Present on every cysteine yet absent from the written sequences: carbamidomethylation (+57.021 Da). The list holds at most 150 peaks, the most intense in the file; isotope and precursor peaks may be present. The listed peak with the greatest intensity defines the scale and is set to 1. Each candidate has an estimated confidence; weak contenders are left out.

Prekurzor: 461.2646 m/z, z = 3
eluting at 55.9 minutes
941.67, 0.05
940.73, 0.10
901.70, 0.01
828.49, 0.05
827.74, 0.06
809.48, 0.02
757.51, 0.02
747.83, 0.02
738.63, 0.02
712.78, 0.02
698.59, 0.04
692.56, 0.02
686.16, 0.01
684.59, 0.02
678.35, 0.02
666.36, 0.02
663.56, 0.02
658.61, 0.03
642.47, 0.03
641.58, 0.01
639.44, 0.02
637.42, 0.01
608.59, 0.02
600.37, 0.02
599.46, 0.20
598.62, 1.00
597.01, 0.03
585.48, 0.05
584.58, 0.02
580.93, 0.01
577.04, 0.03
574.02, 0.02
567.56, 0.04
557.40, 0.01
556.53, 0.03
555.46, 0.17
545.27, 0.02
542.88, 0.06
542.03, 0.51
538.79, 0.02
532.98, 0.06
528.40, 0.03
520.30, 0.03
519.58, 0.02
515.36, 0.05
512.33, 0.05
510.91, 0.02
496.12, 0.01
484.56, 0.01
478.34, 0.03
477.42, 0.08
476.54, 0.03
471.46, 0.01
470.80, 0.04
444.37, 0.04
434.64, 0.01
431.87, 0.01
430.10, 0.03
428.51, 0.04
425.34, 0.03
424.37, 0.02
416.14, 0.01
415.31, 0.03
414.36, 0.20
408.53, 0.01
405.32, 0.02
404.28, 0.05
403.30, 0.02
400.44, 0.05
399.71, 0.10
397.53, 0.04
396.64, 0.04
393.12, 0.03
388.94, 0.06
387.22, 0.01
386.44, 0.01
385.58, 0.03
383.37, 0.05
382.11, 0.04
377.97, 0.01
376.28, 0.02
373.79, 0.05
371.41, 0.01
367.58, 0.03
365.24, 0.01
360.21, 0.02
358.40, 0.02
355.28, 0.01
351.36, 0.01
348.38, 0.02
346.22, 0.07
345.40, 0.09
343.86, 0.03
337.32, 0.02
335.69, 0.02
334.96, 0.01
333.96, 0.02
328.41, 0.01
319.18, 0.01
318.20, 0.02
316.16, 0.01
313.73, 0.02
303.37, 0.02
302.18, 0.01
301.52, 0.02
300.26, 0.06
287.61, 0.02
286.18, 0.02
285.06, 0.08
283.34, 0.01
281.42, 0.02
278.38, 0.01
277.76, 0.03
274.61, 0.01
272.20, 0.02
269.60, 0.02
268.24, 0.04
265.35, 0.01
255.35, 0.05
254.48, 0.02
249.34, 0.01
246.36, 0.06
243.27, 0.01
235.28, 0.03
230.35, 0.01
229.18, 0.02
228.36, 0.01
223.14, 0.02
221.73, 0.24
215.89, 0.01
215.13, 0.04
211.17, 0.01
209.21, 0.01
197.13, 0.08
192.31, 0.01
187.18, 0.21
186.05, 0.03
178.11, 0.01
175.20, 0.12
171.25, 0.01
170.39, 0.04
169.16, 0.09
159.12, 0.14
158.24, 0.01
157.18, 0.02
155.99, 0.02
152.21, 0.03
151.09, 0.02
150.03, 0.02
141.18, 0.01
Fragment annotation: 175.20 (y1 +R), 246.36 (y2 +A), 345.40 (y3 +V), 221.73 (y4^2 +P), 555.46 (y5 +L), 684.59 (y6 +E), 477.42 (y8^2 +RL), 542.03 (y9^2 +E), 598.62 (y10^2 +L), 187.18 (b2 +DA), 300.26 (b3 +L), 585.48 (b5 +ER), 698.59 (b6 +L), 414.36 (b7^2 +E), 940.73 (b8 +L), 169.16 (b2-H2O), 159.12 (a2), 399.71 (y7^2 or y10^3), 556.53 (y5+i), 941.67 (b8+i)
Peptide: DALERLELPVAR (near certain)
Modified residues: none | Elemental formula: C60H104N18O19 | Calculated mass: 1380.7725 Da | Precursor error: -0.4 ppm | Explained intensity: 50% | Bond coverage: 10 of 11 | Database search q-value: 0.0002 | Residues the ladder does not order: D1-A2

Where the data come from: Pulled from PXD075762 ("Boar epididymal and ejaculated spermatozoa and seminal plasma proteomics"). The sample originates from Sus scrofa domesticus. The sample: strain: Pietrain; material: epididymal spermatozoa; health: mature fertile; fraction: gel band 15; extract: SDS extraction, SDS-PAGE in-gel tryptic digest. Proteins were digested with trypsin. Run on LTQ Orbitrap Velos, fragmented with CID. Low-resolution MS/MS; allow 0.5 m/z on fragment masses.